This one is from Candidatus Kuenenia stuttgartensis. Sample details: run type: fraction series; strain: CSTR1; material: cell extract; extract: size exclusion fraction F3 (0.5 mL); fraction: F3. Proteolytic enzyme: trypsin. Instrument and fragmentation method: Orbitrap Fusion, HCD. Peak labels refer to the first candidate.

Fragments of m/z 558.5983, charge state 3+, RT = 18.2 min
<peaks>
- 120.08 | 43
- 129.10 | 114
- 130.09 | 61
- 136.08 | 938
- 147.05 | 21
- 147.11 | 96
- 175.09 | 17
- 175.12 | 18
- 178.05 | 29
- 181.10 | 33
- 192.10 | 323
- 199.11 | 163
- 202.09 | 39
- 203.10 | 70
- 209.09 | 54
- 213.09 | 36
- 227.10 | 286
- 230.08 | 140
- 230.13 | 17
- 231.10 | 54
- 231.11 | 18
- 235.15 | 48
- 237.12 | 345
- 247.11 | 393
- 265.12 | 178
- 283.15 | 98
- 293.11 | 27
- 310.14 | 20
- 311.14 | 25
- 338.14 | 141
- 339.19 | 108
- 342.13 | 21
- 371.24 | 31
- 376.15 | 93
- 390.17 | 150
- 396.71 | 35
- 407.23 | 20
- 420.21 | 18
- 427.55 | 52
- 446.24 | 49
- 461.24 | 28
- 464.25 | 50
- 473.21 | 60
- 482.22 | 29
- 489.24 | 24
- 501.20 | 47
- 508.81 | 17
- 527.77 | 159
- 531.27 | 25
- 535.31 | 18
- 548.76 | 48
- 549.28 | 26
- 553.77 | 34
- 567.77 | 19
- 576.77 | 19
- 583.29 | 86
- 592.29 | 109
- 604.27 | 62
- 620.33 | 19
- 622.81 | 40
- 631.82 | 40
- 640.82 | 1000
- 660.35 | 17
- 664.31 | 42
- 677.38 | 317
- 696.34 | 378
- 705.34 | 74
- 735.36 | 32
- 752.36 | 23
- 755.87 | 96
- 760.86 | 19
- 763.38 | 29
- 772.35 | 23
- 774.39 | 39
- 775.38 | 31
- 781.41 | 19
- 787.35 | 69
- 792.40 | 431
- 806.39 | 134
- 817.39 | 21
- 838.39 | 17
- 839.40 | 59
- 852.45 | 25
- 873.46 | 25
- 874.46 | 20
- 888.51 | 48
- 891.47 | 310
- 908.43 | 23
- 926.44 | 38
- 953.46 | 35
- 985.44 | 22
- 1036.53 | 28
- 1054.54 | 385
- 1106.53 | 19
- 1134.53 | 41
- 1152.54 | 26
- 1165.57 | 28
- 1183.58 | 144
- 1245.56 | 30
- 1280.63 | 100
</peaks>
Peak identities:
| m/z | ion |
|---|---|
| 147.11 | y1 |
| 407.23 | y3 |
| 464.25 | y4 |
| 677.38 | y6 |
| 339.19 | y6++ |
| 792.40 | y7 |
| 396.71 | y7++ |
| 891.47 | y8 |
| 446.24 | y8++ |
| 1054.54 | y9 |
| 527.77 | y9++ |
| 1183.58 | y10 |
| 592.29 | y10++ |
| 1280.63 | y11 |
| 640.82 | y11++ |
| 427.55 | y11+++ |
| 705.34 | y12++ |
| 755.87 | y13++ |
| 265.12 | b2 |
| 129.10 | y1-H2O |
| 130.09 | y1-NH3 |
| 660.35 | y6-NH3 |
| 774.39 | y7-H2O |
| 775.38 | y7-NH3 |
| 873.46 | y8-H2O |
| 874.46 | y8-NH3 |
| 1036.53 | y9-H2O |
| 1165.57 | y10-H2O |
| 583.29 | y10-H2O++ |
| 631.82 | y11-H2O++ |
| 696.34 | y12-H2O++ |
| 247.11 | b2-H2O |
| 376.15 | b3-H2O |
| 473.21 | b4-H2O |
| 237.12 | a2 |
| 199.11 | internal EP-CO |
| 203.10 | internal TE-CO |
| 209.09 | internal EP-H2O |
| 213.09 | internal TE-H2O |
| 227.10 | internal EP |
| 231.10 | internal TE |
| 293.11 | internal EY |
| 390.17 | internal PEY |
| 489.24 | internal PEYV |
| 604.27 | internal PEYVD |
| 136.08 | imm Y |
Assignment: YTEPEYVDGRGPYK, 99%
PTMs: none
Chemical formula: C76H108N18O25
Monoisotopic mass: 1672.7733 Da
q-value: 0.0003
Taxon: Kuenenia stuttgartiensis